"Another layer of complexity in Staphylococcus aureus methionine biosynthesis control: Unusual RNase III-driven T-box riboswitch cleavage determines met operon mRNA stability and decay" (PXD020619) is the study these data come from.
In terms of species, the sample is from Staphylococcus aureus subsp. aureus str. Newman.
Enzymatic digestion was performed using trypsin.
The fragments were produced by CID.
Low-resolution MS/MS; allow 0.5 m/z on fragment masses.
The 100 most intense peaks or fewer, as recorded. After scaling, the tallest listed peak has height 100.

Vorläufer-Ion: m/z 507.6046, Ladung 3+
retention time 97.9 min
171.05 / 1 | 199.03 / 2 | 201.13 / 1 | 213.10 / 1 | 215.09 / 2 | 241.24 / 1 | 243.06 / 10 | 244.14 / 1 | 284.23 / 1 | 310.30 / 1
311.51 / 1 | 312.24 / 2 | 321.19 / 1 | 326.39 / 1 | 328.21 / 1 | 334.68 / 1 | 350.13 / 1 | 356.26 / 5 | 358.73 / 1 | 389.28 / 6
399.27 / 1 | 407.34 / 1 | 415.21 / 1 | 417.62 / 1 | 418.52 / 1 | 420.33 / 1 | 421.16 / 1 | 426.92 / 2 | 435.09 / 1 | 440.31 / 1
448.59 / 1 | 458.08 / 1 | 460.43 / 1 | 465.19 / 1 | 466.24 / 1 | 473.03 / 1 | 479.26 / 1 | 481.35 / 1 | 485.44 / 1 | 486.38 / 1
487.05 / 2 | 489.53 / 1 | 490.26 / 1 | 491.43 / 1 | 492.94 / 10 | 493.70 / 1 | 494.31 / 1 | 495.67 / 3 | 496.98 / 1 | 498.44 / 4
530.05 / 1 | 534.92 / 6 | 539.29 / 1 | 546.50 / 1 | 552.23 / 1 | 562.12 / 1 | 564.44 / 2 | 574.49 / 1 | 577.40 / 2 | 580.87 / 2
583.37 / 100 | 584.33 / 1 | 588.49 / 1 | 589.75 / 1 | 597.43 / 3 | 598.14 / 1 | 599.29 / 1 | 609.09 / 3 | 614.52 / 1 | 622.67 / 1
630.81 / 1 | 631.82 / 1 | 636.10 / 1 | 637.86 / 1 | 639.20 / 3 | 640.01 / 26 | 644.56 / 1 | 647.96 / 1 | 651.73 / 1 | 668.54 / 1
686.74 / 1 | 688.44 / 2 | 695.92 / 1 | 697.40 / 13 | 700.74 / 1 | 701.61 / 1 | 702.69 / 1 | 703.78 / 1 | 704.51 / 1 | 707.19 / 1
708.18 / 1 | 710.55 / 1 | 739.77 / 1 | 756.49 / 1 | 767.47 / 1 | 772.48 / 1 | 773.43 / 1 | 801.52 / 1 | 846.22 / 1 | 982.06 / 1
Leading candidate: unidentified
Precursor neutral mass: 1519.792 Da